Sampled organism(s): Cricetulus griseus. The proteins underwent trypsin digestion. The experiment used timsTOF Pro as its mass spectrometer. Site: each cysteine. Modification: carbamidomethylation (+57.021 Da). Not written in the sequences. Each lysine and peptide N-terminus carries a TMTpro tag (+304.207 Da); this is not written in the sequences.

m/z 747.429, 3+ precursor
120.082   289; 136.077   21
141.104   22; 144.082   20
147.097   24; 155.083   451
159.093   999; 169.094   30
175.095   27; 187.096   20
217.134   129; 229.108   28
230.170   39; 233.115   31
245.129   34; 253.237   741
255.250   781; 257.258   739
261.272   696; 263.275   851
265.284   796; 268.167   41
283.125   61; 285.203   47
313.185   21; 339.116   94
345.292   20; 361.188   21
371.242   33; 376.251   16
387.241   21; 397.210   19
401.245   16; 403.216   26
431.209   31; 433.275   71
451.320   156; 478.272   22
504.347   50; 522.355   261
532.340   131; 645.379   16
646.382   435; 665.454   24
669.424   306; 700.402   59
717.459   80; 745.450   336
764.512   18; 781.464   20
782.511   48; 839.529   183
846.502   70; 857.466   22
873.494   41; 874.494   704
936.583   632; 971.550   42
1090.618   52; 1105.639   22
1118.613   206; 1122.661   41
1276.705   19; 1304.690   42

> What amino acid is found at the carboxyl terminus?
Residue: lysine (K).

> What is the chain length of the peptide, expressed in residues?
15 residues long.

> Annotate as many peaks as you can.
y(1) = 451.320, y(2) = 522.355, y(3) = 669.424, y(4) = 782.511, y(5) = 839.529, y(6) = 936.583, y(7) = 1122.661, b(1) = 376.251, b(2) = 433.275, b(3) = 532.340, b(4) = 646.382, b(5) = 745.450, b(6) = 874.494, b(7) = 971.550, b(8) = 1118.613, b(9) = 1304.690, y(7)-NH3 = 1105.639, b(6)-NH3 = 857.466, a(3) = 504.347, a(5) = 717.459, a(6) = 846.502, a(8) = 1090.618, a(9) = 1276.705, int. PG = 155.083, int. PF-CO = 217.134, int. PF = 245.129, int. PGL = 268.167, int. VNV = 313.185, int. PFW = 431.209, imm. F = 120.082, imm. W = 159.093

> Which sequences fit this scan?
{"AGVNVEPFWPGLFAK": "high"}

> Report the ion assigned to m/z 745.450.
The ion observed at m/z 745.450 is b(5). It represents the first 5 residues (AGVNV), charge 1+.

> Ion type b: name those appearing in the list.
b1, b2, b3, b4, b5, b6, b7, b8 and b9.

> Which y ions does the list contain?
y1, y2, y3, y4, y5, y6 and y7.

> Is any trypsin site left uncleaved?
Missed cleavages: none.